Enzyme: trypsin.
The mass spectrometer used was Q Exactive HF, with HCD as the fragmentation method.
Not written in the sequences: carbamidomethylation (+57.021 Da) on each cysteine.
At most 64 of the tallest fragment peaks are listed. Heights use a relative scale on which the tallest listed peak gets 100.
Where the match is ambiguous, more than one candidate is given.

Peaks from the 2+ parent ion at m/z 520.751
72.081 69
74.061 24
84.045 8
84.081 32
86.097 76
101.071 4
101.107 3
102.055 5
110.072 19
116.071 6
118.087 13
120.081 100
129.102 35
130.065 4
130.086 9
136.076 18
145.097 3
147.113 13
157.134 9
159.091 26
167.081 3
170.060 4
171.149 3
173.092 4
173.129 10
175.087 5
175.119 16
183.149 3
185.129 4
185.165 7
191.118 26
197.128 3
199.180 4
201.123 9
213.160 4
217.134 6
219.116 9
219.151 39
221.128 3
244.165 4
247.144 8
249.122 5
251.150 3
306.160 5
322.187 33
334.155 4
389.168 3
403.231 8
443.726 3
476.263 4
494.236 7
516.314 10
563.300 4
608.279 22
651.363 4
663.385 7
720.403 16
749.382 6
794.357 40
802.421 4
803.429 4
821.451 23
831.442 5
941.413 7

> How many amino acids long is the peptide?
8 amino acid residues.

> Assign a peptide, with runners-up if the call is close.
1) VFWNGDFR 0.99

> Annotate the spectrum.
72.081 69 imm. V
74.061 24 ?
84.045 8 ?
84.081 32 ?
86.097 76 ?
101.071 4 ?
101.107 3 ?
102.055 5 ?
110.072 19 ?
116.071 6 ?
118.087 13 ?
120.081 100 imm. F
129.102 35 ?
130.065 4 ?
130.086 9 ?
136.076 18 ?
145.097 3 ?
147.113 13 ?
157.134 9 ?
159.091 26 imm. W
167.081 3 ?
170.060 4 ?
171.149 3 ?
173.092 4 ?
173.129 10 ?
175.087 5 ?
175.119 16 y1
183.149 3 ?
185.129 4 ?
185.165 7 ?
191.118 26 ?
197.128 3 ?
199.180 4 ?
201.123 9 ?
213.160 4 ?
217.134 6 ?
219.116 9 ?
219.151 39 a2
221.128 3 ?
244.165 4 ?
247.144 8 b2
249.122 5 ?
251.150 3 ?
306.160 5 internal-FW-CO
322.187 33 y2
334.155 4 internal-FW
389.168 3 y6-NH3²⁺
403.231 8 ?
443.726 3 ?
476.263 4 ?
494.236 7 y4
516.314 10 ?
563.300 4 ?
608.279 22 y5
651.363 4 ?
663.385 7 ?
720.403 16 ?
749.382 6 ?
794.357 40 y6
802.421 4 ?
803.429 4 ?
821.451 23 ?
831.442 5 ?
941.413 7 ?
Probably mixed in: AFTGFIVER (2+), giving y3 403.231, y4 516.314, y5 663.385, y6 720.403, y7 821.451